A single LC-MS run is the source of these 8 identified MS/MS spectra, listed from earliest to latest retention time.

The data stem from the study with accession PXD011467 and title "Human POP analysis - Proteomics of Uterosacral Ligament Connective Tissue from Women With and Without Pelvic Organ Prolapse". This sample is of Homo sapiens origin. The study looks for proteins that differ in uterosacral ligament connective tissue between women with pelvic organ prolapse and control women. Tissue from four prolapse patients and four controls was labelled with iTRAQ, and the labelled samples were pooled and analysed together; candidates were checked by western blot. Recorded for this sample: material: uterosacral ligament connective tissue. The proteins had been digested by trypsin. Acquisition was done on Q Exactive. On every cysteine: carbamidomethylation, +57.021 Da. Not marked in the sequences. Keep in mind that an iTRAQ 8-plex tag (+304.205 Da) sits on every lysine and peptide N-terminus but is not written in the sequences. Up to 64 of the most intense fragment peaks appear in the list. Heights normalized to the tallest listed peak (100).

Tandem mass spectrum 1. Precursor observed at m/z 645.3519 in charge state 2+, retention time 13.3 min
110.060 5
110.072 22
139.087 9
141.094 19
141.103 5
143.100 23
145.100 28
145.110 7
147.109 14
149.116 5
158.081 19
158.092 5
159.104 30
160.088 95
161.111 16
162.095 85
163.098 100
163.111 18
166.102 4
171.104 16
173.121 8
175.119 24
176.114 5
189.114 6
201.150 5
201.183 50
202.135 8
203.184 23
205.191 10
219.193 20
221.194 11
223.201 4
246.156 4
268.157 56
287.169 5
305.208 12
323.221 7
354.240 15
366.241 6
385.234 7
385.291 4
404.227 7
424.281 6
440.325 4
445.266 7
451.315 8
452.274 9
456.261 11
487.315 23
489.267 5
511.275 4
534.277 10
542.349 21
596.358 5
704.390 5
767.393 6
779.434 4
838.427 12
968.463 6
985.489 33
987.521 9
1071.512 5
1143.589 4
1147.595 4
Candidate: FAQQHQAR
Estimated confidence: 90%
Modified residues: only the fixed ones
Theoretical neutral mass: 1288.6943 Da
Precursor neutral mass: 1288.689 Da
What each peak is:
110.072: imm. H
158.092: y1-NH3
175.119: y1
246.156: y2
424.281: a1
452.274: b1
511.275: y4
767.393: y6
779.434: b4
838.427: y7

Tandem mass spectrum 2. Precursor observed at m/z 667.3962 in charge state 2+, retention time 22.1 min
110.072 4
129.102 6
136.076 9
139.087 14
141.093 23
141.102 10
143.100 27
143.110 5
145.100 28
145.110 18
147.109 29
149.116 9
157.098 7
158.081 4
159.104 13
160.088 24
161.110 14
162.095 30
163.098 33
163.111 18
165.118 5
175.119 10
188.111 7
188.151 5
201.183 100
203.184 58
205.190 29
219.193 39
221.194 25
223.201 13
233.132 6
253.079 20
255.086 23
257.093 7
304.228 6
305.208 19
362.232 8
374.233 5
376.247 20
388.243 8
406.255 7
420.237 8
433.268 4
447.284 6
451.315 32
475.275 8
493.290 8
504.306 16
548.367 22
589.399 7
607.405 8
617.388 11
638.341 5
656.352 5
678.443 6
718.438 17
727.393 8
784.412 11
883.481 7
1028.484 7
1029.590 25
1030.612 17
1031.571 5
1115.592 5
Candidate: TSYAGVK
Estimated confidence: 90%
Modified residues: only the fixed ones
Theoretical neutral mass: 1332.7863 Da
Precursor neutral mass: 1332.778 Da
What each peak is:
136.076: imm. Y
406.255: b1
451.315: y1
475.275: b2-H2O
493.290: b2
589.399: y3-H2O
607.405: y3
638.341: b3-H2O
656.352: b3
678.443: y4
727.393: b4
784.412: b5
883.481: b6

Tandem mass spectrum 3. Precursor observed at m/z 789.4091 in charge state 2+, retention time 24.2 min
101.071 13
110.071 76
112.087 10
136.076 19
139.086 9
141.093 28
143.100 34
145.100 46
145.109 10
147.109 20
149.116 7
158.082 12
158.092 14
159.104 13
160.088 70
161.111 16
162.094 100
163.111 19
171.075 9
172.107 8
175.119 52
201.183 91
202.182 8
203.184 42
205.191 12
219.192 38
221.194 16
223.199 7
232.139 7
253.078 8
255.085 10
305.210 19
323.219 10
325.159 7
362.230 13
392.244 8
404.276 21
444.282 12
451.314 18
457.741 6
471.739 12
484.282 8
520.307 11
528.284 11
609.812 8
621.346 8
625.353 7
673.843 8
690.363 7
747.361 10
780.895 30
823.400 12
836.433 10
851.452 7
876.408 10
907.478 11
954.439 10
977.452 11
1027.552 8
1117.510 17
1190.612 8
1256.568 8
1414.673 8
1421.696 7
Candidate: RYGTCIYQGR
Estimated confidence: 99%
Modified residues: only the fixed ones
Theoretical neutral mass: 1576.8087 Da
Precursor neutral mass: 1576.804 Da
What each peak is:
101.071: imm. Q
112.087: imm. R-NH3
136.076: imm. Y
158.092: y1-NH3
175.119: y1
232.139: y2
305.210: tag ion
471.739: b5²⁺
528.284: b6²⁺
609.812: b7²⁺
673.843: b8²⁺
780.895: precursor-NH3²⁺
954.439: y8
1117.510: y9

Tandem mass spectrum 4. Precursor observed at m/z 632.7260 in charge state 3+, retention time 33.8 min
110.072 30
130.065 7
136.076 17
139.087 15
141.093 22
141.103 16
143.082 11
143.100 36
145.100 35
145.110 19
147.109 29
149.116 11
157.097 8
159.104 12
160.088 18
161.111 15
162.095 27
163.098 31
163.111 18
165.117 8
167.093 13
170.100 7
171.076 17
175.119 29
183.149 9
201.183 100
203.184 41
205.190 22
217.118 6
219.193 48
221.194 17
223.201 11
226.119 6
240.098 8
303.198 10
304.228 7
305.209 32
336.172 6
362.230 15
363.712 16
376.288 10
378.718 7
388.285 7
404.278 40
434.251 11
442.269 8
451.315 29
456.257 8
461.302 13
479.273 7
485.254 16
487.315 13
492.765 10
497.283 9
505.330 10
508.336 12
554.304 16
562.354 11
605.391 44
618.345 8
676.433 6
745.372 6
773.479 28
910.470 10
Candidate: VTWKPAPGK
Estimated confidence: 90%
Modified residues: only the fixed ones
Theoretical neutral mass: 1895.1761 Da
Precursor neutral mass: 1895.156 Da
What each peak is:
303.198: y3²⁺
305.209: tag ion
376.288: a1
404.278: b1
451.315: y1
487.315: b2-H2O
505.330: b2
508.336: y2
562.354: b4²⁺
605.391: y3
676.433: y4
773.479: y5

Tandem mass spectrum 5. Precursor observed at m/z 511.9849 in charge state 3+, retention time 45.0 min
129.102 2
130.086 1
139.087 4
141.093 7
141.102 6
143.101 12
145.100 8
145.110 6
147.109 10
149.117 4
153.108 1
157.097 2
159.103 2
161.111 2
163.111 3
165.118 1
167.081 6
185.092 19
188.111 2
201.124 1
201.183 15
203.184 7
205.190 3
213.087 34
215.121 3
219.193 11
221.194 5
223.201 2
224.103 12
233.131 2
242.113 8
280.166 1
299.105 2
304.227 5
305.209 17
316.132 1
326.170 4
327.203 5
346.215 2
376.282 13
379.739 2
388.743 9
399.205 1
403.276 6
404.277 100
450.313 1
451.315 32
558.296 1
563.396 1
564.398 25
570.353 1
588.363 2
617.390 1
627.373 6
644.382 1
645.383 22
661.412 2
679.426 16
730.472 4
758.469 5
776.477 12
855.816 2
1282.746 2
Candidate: VPSGLPDLK
Estimated confidence: 99%
Modified residues: only the fixed ones
Theoretical neutral mass: 1532.9388 Da
Precursor neutral mass: 1532.933 Da
What each peak is:
157.097: internal PS-CO
167.081: internal PS-H2O
185.092: internal PS
213.087: internal PD
224.103: internal PSG-H2O
242.113: internal PSG
305.209: tag ion
326.170: internal LPD
376.282: a1
379.739: y4-H2O²⁺
388.743: y4²⁺
404.277: b1
451.315: y1
564.398: y2
570.353: b3-H2O
588.363: b3
617.390: a4
627.373: b4-H2O
645.383: b4
661.412: y3-H2O
679.426: y3
730.472: a5
758.469: b5
776.477: y4

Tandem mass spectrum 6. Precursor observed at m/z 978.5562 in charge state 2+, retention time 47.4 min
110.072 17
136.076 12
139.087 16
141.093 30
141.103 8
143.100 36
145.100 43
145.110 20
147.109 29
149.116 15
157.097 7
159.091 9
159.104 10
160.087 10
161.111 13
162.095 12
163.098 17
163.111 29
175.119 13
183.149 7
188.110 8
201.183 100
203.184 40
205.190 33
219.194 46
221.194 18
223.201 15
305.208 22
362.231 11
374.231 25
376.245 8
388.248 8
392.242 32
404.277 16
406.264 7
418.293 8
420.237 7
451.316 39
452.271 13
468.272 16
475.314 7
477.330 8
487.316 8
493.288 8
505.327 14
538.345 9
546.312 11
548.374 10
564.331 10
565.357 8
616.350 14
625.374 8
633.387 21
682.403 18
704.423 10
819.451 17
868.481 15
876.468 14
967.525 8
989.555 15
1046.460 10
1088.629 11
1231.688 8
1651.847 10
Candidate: SIQADGLVWGSSK
Estimated confidence: 99%
Modified residues: only the fixed ones
Theoretical neutral mass: 1955.0937 Da
Precursor neutral mass: 1955.098 Da
What each peak is:
159.091: imm. W
392.242: b1
451.316: y1
477.330: a2
487.316: b2-H2O
505.327: b2
538.345: y2
616.350: b3-NH3
625.374: y3
633.387: b3
682.403: y4
704.423: b4
819.451: b5
868.481: y5
876.468: b6
989.555: b7
1088.629: b8

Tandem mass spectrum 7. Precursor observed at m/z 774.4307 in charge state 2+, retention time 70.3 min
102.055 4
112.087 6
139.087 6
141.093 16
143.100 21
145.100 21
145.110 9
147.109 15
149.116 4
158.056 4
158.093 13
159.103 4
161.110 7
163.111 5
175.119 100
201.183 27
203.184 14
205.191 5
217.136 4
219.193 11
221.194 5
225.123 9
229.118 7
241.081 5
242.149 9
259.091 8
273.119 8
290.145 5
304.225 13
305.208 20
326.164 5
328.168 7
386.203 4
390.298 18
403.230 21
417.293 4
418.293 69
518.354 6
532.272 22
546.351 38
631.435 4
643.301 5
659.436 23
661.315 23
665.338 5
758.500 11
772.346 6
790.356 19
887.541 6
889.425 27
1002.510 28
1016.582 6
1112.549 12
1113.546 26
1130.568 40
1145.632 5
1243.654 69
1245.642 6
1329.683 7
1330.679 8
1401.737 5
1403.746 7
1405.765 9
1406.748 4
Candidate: IQLVEEELDR
Estimated confidence: 99%
Modified residues: only the fixed ones
Theoretical neutral mass: 1546.8509 Da
Precursor neutral mass: 1546.847 Da
What each peak is:
102.055: imm. E
112.087: imm. R-NH3
158.093: y1-NH3
175.119: y1
229.118: internal VE
241.081: internal EE-H2O
242.149: internal QL
259.091: internal EE
273.119: y2-NH3
290.145: y2
386.203: y3-NH3
390.298: a1
403.230: y3
418.293: b1
518.354: a2
532.272: y4
546.351: b2
631.435: a3
643.301: y5-H2O
659.436: b3
661.315: y5
758.500: b4
772.346: y6-H2O
790.356: y6
887.541: b5
889.425: y7
1002.510: y8
1016.582: b6
1112.549: y9-H2O
1113.546: y9-NH3
1130.568: y9
1145.632: b7

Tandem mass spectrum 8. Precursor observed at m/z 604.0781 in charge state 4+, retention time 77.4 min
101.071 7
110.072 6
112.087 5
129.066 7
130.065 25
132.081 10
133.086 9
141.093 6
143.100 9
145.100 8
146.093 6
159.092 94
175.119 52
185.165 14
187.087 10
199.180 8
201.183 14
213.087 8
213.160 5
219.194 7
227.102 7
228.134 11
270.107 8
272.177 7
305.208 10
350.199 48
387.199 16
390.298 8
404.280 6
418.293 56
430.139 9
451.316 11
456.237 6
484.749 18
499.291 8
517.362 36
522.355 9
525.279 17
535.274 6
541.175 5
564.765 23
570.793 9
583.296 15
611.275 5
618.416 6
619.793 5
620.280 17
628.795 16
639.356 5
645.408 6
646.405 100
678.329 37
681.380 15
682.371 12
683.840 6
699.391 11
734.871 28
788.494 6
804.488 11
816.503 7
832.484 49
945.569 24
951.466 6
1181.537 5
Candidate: LVEWIIVQCGPDVGRPDR
Estimated confidence: 99%
Modified residues: only the fixed ones
Theoretical neutral mass: 2412.2891 Da
Precursor neutral mass: 2412.283 Da
What each peak is:
101.071: imm. Q
112.087: imm. R-NH3
159.092: imm. W
175.119: y1
185.165: internal IV-CO
213.087: internal PD
213.160: internal IV
228.134: internal VQ
270.107: internal GPD
350.199: y6²⁺
387.199: y3
390.298: a1
418.293: b1
430.139: internal CGPD
456.237: y8²⁺
484.749: y9²⁺
517.362: b2
525.279: internal PDVGR
564.765: y10²⁺
583.296: y5-NH3
618.416: a3
619.793: y11-H2O²⁺
620.280: y11-NH3²⁺
628.795: y11²⁺
646.405: b3
678.329: y12²⁺
681.380: y6-H2O
699.391: y6
734.871: y13²⁺
804.488: a4
832.484: b4
945.569: b5
951.466: y9-NH3